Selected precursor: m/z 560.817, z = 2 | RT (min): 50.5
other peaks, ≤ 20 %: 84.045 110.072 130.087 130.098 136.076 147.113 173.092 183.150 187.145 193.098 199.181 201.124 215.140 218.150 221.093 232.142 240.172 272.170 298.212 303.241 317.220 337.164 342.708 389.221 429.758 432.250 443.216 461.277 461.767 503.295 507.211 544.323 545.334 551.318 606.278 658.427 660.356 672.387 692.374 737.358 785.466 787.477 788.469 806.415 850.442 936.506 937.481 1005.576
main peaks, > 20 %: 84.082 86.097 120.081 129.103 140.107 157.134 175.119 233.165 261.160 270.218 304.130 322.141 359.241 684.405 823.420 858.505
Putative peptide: K(prop)LYDIDVAK
Est. probability: 90%
Modifications: propionylation on K1
Formula: C52H85N11O16
Intensity explained: 42%
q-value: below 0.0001
Protein's organism: Homo sapiens
Order not shown by the fragments: none
Annotation: immonium K-NH3 = 84.08, immonium L/I = 86.10, y1-H2O = 129.10, y1-NH3 = 130.09, immonium Y = 136.08, y1 = 147.11, a1 = 157.13, y2-NH3 = 201.12, y2 = 218.15, a2 = 270.22, b2 = 298.21, y3 = 317.22, y4 = 432.25, int. DIDV = 443.22, b3 = 461.28, int. YDID = 507.21, y5 = 545.33, y6 = 660.36, y7 = 823.42, y8 = 936.51

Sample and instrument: Derived from Homo sapiens. Experimental condition: strain: U2OS; material: cells (histone gel bands from total extract). The protease here was trypsin. Spectra from Q Exactive HF, fragmentation method HCD.